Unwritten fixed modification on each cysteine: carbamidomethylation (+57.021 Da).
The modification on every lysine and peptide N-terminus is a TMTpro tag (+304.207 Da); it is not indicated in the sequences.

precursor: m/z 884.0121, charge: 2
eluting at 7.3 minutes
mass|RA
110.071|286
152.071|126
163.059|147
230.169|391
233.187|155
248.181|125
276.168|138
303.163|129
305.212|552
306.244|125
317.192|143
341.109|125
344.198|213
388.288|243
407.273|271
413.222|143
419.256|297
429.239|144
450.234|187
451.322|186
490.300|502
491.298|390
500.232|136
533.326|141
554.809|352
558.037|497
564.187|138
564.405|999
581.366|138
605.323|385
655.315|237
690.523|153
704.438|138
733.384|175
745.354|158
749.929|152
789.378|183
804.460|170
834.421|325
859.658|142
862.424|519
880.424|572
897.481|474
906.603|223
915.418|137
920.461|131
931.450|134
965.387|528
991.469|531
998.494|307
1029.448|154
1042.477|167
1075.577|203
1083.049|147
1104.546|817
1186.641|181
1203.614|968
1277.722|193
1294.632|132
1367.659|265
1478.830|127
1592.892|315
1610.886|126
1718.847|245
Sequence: NADQEELVKI
Match probability: 99%
Mods: only the fixed ones; Molecular formula: C65[13C]14H133N15[15N]4O25; Backbone bonds with an ion: 8 of 9; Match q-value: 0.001; Protein's organism: Homo sapiens; Residues the ladder does not order: K9-I10
Marked peaks:
305.212,whole tag
419.256,b1
490.300,b2
500.232,int(QEEL)
564.405,y2
605.323,b3
733.384,b4
862.424,b5
991.469,b6
1104.546,b7
1203.614,b8
1277.722,y8

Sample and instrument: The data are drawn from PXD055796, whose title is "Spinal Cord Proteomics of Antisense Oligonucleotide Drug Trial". Species: Homo sapiens. Conditions of this sample: run type: fraction series; material: spinal cord tissue; extract: high-pH reversed-phase peptide fraction; fraction: 56. Peptides were produced with trypsin as the protease. How were the spectra acquired? On Orbitrap Astral, using HCD.